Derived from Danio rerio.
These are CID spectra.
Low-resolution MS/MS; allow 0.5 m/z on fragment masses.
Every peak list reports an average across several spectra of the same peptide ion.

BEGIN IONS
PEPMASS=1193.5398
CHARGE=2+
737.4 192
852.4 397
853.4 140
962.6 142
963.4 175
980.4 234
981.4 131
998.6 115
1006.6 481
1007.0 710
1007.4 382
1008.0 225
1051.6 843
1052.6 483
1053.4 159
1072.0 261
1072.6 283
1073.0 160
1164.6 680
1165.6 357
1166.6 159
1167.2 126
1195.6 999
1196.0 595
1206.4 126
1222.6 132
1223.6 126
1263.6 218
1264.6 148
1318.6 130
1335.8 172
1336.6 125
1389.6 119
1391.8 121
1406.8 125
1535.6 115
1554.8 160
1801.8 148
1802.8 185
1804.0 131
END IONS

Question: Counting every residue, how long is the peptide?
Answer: Residues: 20.

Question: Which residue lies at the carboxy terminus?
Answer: Lysine, i.e. K.

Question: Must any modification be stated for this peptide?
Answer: Reportable modification: yes; carbamidomethylation on C7 and carbamidomethylation on C15.

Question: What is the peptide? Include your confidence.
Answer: NEMPISC[+57.0215]YQVLAQDC[+57.0215]TSELK
Estimated confidence: secure
Close rivals: none

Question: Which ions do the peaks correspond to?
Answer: 737.4 (y(6)); 852.4 (y(7)); 853.4 (y(7) 13C); 963.4 (y(8)-17); 980.4 (y(8)); 981.4 (y(8) 13C); 1006.6 (y(17)^2); 1051.6 (y(9)); 1052.6 (y(9) 13C); 1072.0 (y(18)^2); 1164.6 (y(10)); 1165.6 (y(10) 13C); 1222.6 (b(10)); 1223.6 (b(10) 13C); 1263.6 (y(11)); 1264.6 (y(11) 13C); 1318.6 (b(11)-17); 1389.6 (b(12)-17); 1391.8 (y(12)); 1406.8 (b(12)); 1554.8 (y(13)); 1801.8 (y(15)); 1802.8 (y(15) 13C)